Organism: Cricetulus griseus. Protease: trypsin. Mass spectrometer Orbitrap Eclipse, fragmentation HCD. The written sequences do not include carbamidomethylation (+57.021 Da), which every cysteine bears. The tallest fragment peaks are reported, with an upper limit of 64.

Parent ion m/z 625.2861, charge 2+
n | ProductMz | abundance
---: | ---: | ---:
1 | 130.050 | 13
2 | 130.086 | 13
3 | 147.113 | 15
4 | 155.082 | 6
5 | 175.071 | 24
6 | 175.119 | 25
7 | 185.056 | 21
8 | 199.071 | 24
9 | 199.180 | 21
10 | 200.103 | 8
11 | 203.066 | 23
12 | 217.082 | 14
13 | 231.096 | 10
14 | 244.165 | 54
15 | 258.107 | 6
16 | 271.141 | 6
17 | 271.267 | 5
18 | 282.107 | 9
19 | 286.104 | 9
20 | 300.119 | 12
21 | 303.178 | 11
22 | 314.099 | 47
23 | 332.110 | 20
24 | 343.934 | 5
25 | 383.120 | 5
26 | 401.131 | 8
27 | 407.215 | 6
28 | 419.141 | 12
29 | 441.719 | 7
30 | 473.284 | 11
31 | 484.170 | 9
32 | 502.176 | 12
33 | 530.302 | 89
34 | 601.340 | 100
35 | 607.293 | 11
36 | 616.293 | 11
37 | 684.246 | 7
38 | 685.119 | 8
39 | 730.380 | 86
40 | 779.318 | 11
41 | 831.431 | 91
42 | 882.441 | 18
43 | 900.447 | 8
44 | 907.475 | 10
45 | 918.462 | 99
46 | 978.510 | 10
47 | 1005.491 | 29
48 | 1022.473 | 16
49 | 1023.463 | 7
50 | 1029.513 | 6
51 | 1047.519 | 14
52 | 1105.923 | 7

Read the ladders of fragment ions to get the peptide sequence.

The precursor appears at m/z 625.2861 with charge 2+; its neutral mass is 1248.558 Da.

The y-ion series, read from the C-terminus, with a start of 19.018 (water plus a proton):
y1 175.119: +156.101 = R
y2 303.178: +128.059 = Q
y4 473.284: +170.106 = possibly A + V, or G + L/I (order not shown)
y5 530.302: +57.018 = G
y6 601.340: +71.038 = A
y7 730.380: +129.040 = E
y8 831.431: +101.051 = T
y9 918.462: +87.031 = S
y10 1047.519: +129.057 = E
The gap from the last y ion to the whole peptide (MH+) is 202.05, which corresponds to possibly D + S (order not shown)

Stepping through the b ions from the N-terminus, beginning from a proton (1.007):
b2 203.066: +202.059 = possibly A + M, or D + S (order not shown)
b3 332.110: +129.044 = E
b4 419.141: +87.031 = S

Together the steps give {202.059}ESTEAG{170.106}QR, with each open stretch written as its mass.

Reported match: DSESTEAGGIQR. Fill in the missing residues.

The gap of 202.059 is DS, calculated 202.059.
The gap of 170.106 is GI, calculated 170.106.
The peptide's calculated mass is 1248.558 Da.

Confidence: very high
Peak identities: y6 = 601.340, y9 = 918.462, y8 = 831.431, y5 = 530.302, y7 = 730.380, b3-H2O = 314.099, y1 = 175.119, int(SE-H2O) = 199.071, a2 = 175.071, b2 = 203.066, b2-H2O = 185.056, b3 = 332.110, y10 = 1047.519, int(SE) = 217.082, b5-H2O = 502.176, b4 = 419.141, y2 = 303.178, y4 = 473.284, int(TE) = 231.096, y9-H2O = 900.447, b4-H2O = 401.131, y8-H2O^2+ = 407.215, int(EAG) = 258.107